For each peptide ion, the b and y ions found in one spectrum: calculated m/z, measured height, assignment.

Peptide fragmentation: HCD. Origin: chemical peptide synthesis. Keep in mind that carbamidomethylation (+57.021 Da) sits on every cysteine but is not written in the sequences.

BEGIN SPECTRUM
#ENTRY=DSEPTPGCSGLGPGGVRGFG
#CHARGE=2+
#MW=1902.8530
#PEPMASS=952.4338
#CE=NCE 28
m/z	intensité	attribution
203.066	0.02	b2
332.109	0.05	b3
429.162	0.02	b4
436.230	0.05	y4
530.209	0.05	b5
535.299	0.02	y5
592.320	0.02	y6
687.833	1.00	y15^2+
738.357	0.05	y16^2+
746.394	0.11	y8
786.883	0.60	y17^2+
803.416	0.22	y9
844.314	0.01	b8
851.404	0.04	y18^2+
916.500	0.03	y10
973.521	0.07	y11
1060.553	0.09	y12
1101.452	0.02	b11
1158.473	0.01	b12
1220.584	0.03	y13
1277.606	0.03	y14
1374.658	0.25	y15
1475.706	0.01	y16
1572.759	0.02	y17
END SPECTRUM

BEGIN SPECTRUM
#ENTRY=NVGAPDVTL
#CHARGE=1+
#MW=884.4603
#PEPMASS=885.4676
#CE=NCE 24
m/z	intensité	attribution
214.119	0.03	b2
271.140	0.06	b3
342.177	0.15	b4
544.298	1.00	y5
554.257	0.03	b6
615.335	0.07	y6
653.325	0.36	b7
672.356	0.18	y7
754.373	0.17	b8
771.425	0.02	y8
END SPECTRUM

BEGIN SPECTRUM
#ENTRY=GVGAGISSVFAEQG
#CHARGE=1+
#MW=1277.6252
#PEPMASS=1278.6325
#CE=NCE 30
m/z	intensité	attribution
204.098	0.65	y2
285.156	0.38	b4
333.140	0.30	y3
342.177	0.83	b5
404.178	0.41	y4
455.261	0.88	b6
542.293	0.76	b7
551.246	1.00	y5
629.325	0.76	b8
728.394	0.71	b9
875.462	0.38	b10
1075.542	0.48	b12
END SPECTRUM

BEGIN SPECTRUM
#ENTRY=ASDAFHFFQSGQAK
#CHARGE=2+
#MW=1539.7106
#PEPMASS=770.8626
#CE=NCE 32
m/z	intensité	attribution
147.113	0.42	y1
159.076	0.09	b2
218.150	0.45	y2
274.103	0.60	b3
345.140	0.49	b4
346.208	0.08	y3
403.230	0.21	y4
490.262	0.43	y5
492.209	0.13	b5
525.262	0.70	y9^2+
569.751	0.04	b10^2+
598.262	0.06	b11^2+
598.796	0.19	y10^2+
618.321	0.23	y6
629.268	0.62	b6
634.315	0.25	y11^2+
662.291	0.02	b12^2+
691.828	0.13	y12^2+
735.344	0.13	y13^2+
765.389	0.83	y7
776.336	0.45	b7
912.457	1.00	y8
923.405	0.28	b8
1049.516	0.79	y9
1051.463	0.25	b9
1138.495	0.06	b10
1195.517	0.11	b11
1196.585	0.19	y10
1267.622	0.04	y11
1323.575	0.13	b12
1382.649	0.04	y12
1394.612	0.08	b13
END SPECTRUM

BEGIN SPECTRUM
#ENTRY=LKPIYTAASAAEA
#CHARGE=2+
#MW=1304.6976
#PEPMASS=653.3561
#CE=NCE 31
m/z	intensité	attribution
219.098	0.62	y2
242.186	0.77	b2
290.135	0.31	y3
339.239	0.08	b3
361.172	0.04	y4
429.758	0.15	b8^2+
452.323	0.08	b4
473.274	0.19	b9^2+
508.792	0.19	b10^2+
544.311	0.04	b11^2+
608.832	0.08	b12^2+
615.386	0.15	b5
691.326	0.04	y8
716.434	0.12	b6
787.471	0.19	b7
858.508	0.35	b8
945.540	0.42	b9
1016.578	0.77	b10
1064.526	0.08	y11
1087.615	1.00	b11
1216.657	0.04	b12
END SPECTRUM

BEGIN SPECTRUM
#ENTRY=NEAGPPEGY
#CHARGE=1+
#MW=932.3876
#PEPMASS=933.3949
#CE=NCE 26
m/z	intensité	attribution
244.093	0.02	b2
315.130	0.01	b3
372.151	0.03	b4
465.198	0.06	y4
469.204	0.05	b5
562.251	1.00	y5
566.257	0.02	b6
619.272	0.40	y6
690.309	0.14	y7
695.299	0.09	b7
752.321	0.04	b8
819.352	0.02	y8
END SPECTRUM

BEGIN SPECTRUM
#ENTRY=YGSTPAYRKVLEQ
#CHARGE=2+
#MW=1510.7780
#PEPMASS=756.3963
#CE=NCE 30
m/z	intensité	attribution
147.076	0.48	y1
221.092	0.37	b2
276.119	0.09	y2
308.124	0.19	b3
389.203	0.08	y3
409.172	0.06	b4
488.271	0.02	y4
552.314	0.65	y9^2+
562.298	0.08	b10^2+
602.838	0.17	y10^2+
616.366	0.06	y5
618.840	0.11	b11^2+
646.354	0.16	y11^2+
674.865	0.28	y12^2+
683.362	0.25	b12^2+
772.468	0.08	y6
896.426	0.04	b8
935.531	0.10	y7
1006.568	0.11	y8
1024.521	0.06	b9
1103.621	1.00	y9
1123.589	0.15	b10
1204.668	0.06	y10
1236.674	0.11	b11
1291.700	0.04	y11
1348.722	0.06	y12
1365.716	0.09	b12
END SPECTRUM

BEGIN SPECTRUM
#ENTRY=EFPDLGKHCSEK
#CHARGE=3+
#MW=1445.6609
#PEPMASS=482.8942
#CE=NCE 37
m/z	intensité	attribution
147.113	0.43	y1
276.155	0.11	y2
277.118	0.07	b2
330.642	0.18	y5^2+
363.187	0.25	y3
394.690	0.09	y6^2+
423.200	0.48	y7^2+
479.742	0.71	y8^2+
523.218	0.71	y4
537.256	0.68	y9^2+
585.782	0.52	y10^2+
660.277	1.00	y5
788.372	0.14	y6
845.393	0.64	y7
958.477	0.25	y8
1073.504	0.25	y9
END SPECTRUM

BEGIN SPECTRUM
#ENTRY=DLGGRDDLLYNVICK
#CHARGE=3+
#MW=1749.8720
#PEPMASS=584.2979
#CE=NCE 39
m/z	intensité	attribution
147.113	0.12	y1
229.118	0.06	b2
307.143	0.87	y2
420.228	0.26	y3
499.262	0.02	b5
519.296	0.11	y4
614.289	0.23	b6
633.339	0.20	y5
729.316	1.00	b7
761.888	0.03	y13^2+
796.402	0.16	y6
842.400	0.51	b8
909.486	0.02	y7
955.484	0.24	b9
1118.548	0.02	b10
1232.591	0.03	b11
END SPECTRUM

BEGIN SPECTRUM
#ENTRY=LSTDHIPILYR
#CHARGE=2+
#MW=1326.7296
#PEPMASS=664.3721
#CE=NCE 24
m/z	intensité	attribution
175.119	0.07	y1
201.123	0.04	b2
338.182	0.03	y2
417.198	0.04	b4
451.266	0.03	y3
456.277	0.13	y7^2+
513.790	0.07	y8^2+
554.257	0.21	b5
564.314	0.22	y9^2+
607.830	0.21	y10^2+
661.403	1.00	y5
667.341	0.57	b6
774.487	0.18	y6
877.478	0.02	b8
911.546	0.08	y7
990.562	0.02	b9
1026.573	0.03	y8
1127.621	0.03	y9
1153.625	0.03	b10
END SPECTRUM

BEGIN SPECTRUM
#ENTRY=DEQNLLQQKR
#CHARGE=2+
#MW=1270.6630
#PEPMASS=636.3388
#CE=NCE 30
m/z	intensité	attribution
175.119	0.29	y1
245.077	0.29	b2
303.214	0.15	y2
373.135	0.22	b3
393.253	0.03	y6^2+
431.272	0.28	y3
450.275	0.11	y7^2+
487.178	0.29	b4
514.304	0.37	y8^2+
559.331	0.66	y4
578.825	0.28	y9^2+
600.262	0.31	b5
672.415	1.00	y5
713.346	0.07	b6
785.499	0.43	y6
841.405	0.02	b7
899.542	0.64	y7
969.464	0.01	b8
1027.601	0.18	y8
END SPECTRUM

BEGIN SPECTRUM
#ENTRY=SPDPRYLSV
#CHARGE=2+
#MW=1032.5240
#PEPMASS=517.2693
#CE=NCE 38
m/z	intensité	attribution
118.086	0.09	y1
185.092	0.19	b2
205.118	0.13	y2
300.119	0.07	b3
415.214	0.02	b7^2+
473.753	0.02	y8^2+
553.273	0.03	b5
637.367	0.02	y5
716.336	0.02	b6
734.420	1.00	y6
829.420	0.03	b7
849.446	0.03	y7
END SPECTRUM

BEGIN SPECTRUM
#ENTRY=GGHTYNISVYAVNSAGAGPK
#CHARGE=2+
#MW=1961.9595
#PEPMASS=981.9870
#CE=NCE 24
m/z	intensité	attribution
244.166	0.08	y2
252.109	0.26	b3
301.187	0.13	y3
353.157	0.35	b4
372.224	0.03	y4
429.246	0.13	y5
500.283	0.05	y6
516.220	0.26	b5
587.315	0.10	y7
630.263	0.27	b6
701.358	0.25	y8
743.347	0.73	b7
800.426	0.19	y9
830.379	0.13	b8
871.463	0.32	y10
924.966	0.31	y18^2+
929.448	0.26	b9
1034.526	0.69	y11
1092.511	0.14	b10
1133.595	0.25	y12
1163.548	0.10	b11
1220.627	1.00	y13
1262.616	0.08	b12
1333.711	0.22	y14
1376.659	0.03	b13
1447.754	0.34	y15
1534.729	0.03	b15
1610.817	0.23	y16
1662.787	0.04	b17
1711.865	0.14	y17
1719.808	0.01	b18
END SPECTRUM

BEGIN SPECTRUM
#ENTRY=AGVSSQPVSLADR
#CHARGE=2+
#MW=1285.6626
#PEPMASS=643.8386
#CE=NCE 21
m/z	intensité	attribution
175.119	0.03	y1
228.134	0.11	b3
290.146	0.04	y2
315.166	0.12	b4
361.183	0.08	y3
402.198	0.07	b5
443.243	0.02	y8^2+
474.267	0.04	y4
530.257	0.49	b6
561.299	0.13	y5
579.809	0.07	y11^2+
608.320	0.02	y12^2+
627.310	0.01	b7
660.367	0.02	y6
726.378	0.05	b8
757.420	1.00	y7
813.410	0.02	b9
885.479	0.12	y8
926.494	0.01	b10
972.511	0.11	y9
1059.543	0.12	y10
END SPECTRUM